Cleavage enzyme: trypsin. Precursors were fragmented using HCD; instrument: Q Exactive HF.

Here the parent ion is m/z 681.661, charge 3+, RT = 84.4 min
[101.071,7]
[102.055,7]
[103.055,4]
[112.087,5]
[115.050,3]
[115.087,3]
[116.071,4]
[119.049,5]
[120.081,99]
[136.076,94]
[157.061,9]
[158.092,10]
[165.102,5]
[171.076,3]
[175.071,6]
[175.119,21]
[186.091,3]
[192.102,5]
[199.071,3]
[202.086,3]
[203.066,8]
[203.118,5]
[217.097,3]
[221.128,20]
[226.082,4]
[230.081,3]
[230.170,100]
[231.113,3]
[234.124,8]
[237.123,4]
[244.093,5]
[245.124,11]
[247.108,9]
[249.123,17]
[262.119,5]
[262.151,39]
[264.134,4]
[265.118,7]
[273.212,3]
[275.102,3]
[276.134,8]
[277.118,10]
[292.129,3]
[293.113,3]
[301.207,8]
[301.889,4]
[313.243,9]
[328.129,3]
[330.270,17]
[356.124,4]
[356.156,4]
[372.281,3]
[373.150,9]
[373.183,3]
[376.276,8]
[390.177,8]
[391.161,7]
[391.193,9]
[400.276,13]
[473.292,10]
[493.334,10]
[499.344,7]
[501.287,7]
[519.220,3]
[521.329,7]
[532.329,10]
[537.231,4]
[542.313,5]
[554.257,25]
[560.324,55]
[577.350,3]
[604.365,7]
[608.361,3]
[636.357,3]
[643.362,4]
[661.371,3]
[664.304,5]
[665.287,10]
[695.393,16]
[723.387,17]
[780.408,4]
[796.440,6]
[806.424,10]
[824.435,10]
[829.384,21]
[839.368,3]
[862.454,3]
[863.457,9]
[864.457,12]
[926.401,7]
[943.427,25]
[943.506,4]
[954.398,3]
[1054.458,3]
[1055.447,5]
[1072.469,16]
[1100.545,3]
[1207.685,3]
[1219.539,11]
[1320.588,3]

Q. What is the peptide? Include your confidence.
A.
#1 SDK[TMT6plex]YTFENFQYESR	0.99

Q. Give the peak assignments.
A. [(101.07, "imm(Q)"), (102.06, "imm(E)"), (112.09, "imm(R-NH3)"), (120.08, "imm(F)"), (136.08, "imm(Y)"), (158.09, "y1-NH3"), (175.07, "a2"), (175.12, "y1"), (203.07, "b2"), (221.13, "internal-TF-CO"), (226.08, "internal-EN-H2O"), (230.17, "whole tag"), (231.11, "internal-TF-H2O"), (234.12, "internal-NF-CO"), (237.12, "internal-YT-CO"), (244.09, "internal-EN"), (245.12, "y2-NH3"), (247.11, "internal-YT-H2O"), (249.12, "internal-TF"), (262.12, "internal-NF"), (262.15, "y2"), (264.13, "internal-QY-CO"), (265.12, "internal-YT"), (275.10, "internal-YE-H2O"), (276.13, "internal-FQ"), (277.12, "internal-FE"), (292.13, "internal-QY"), (293.11, "internal-YE"), (373.15, "internal-FEN-H2O"), (373.18, "y3-H2O"), (390.18, "internal-NFQ"), (391.16, "internal-FEN"), (391.19, "y3"), (473.29, "internal-DK[TMT6plex]"), (493.33, "internal-K[TMT6plex]Y-CO"), (519.22, "internal-ENFQ"), (521.33, "internal-K[TMT6plex]Y"), (532.33, "a3"), (537.23, "y4-NH3"), (542.31, "b3-H2O"), (554.26, "y4"), (560.32, "b3"), (636.36, "internal-DK[TMT6plex]Y"), (664.30, "y5-H2O"), (665.29, "y5-NH3"), (695.39, "a4"), (723.39, "b4"), (796.44, "a5"), (806.42, "b5-H2O"), (824.44, "b5"), (829.38, "y6"), (926.40, "y7-NH3"), (943.43, "y7"), (1054.46, "y8-H2O"), (1055.45, "y8-NH3"), (1072.47, "y8"), (1100.55, "b7"), (1219.54, "y9"), (1320.59, "y10")]

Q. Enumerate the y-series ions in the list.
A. y1, y2, y3, y4, y6, y7, y8, y9 and y10.

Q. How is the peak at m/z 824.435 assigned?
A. Peak m/z 824.435 -> b5: the first 5 residues (SDKYT), charge 1+.

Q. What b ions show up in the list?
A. b2, b3, b4, b5 and b7.

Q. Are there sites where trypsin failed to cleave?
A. 1, namely after K3.